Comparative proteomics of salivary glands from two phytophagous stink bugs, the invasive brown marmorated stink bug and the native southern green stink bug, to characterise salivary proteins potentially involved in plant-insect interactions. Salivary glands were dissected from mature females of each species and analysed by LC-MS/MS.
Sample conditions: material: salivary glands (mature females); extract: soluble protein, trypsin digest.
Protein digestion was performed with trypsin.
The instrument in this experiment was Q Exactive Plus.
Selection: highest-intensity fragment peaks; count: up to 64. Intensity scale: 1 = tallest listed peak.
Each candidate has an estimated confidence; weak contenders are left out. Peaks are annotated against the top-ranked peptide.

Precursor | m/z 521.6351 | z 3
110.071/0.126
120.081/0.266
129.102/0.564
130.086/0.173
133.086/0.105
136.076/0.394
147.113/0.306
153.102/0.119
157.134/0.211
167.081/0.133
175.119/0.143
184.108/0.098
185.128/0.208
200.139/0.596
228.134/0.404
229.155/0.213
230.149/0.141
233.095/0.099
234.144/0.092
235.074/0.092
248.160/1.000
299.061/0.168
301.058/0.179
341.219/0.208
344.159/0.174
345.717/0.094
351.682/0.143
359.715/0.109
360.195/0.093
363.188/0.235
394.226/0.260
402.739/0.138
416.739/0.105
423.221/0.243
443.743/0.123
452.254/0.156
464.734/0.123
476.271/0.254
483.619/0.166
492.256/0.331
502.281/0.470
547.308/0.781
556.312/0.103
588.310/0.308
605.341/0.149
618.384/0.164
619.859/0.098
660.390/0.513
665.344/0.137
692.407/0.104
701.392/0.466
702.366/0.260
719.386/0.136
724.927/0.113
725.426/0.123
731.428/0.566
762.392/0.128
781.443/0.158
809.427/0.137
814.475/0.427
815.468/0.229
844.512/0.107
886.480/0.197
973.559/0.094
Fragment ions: 147.113 is y1 +K, 248.160 is y2 +T, 547.308 is y5 +EVA, 660.390 is y6 +L, 731.428 is y7 +A, 200.139 is b2 +AK, 416.739 is b8²⁺, 452.254 is b9²⁺ +A, 129.102 is y1-H2O, 130.086 is y1-NH3, 230.149 is y2-H2O, 886.480 is b9-NH3, 443.743 is b9-NH3²⁺, 110.071 is imm H
Call: AKADPLHVALEVATK, 90%
Chemical formula: C70H119N19O21 | Calculated mass: 1561.8828 Da | Explained intensity: 36% | Bond coverage: 6 of 14 | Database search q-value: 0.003 | Precursor neutral mass: 1561.883 Da